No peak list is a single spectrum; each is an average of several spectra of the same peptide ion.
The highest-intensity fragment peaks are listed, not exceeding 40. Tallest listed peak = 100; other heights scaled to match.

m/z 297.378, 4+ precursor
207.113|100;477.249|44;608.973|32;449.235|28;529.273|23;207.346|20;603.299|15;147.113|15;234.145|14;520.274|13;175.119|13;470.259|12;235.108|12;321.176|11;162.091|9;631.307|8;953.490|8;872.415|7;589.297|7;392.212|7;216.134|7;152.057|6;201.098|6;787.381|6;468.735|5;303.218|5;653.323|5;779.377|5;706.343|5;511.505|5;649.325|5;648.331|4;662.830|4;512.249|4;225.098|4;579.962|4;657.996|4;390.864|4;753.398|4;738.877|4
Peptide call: SFS[+79.9663]HQAGASSK, probability 0.70 / S[+79.9663]FSHQAGASSK, probability 0.30
The doubt is over which residue is modified.
Protein match: Small ribosomal subunit protein uS7 (rpsG, P02359)
Residues: 161-171
Organism: Escherichia coli
Fragment ions (best match):
207.113|100 "a2+";477.249|44 "?";608.973|32 "?";449.235|28 "y5+";529.273|23 "?";207.346|20 "?";603.299|15 "?";147.113|15 "y1+";234.145|14 "y2+";520.274|13 "y6+";175.119|13 "?";470.259|12 "?";235.108|12 "b2+";321.176|11 "y3+";162.091|9 "?";631.307|8 "y7-NH3+";953.490|8 "?";872.415|7 "?";589.297|7 "?";392.212|7 "y4+";216.134|7 "y2-H2O+";152.057|6 "?";201.098|6 "?";787.381|6 "?";468.735|5 "?";303.218|5 "?";653.323|5 "?";779.377|5 "?";706.343|5 "?";511.505|5 "?";649.325|5 "?";648.331|4 "y7+";662.830|4 "?";512.249|4 "?";225.098|4 "?";579.962|4 "?";657.996|4 "?";390.864|4 "?";753.398|4 "?";738.877|4 "?"

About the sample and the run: Sample organism: Escherichia coli. Peptides were fragmented with HCD.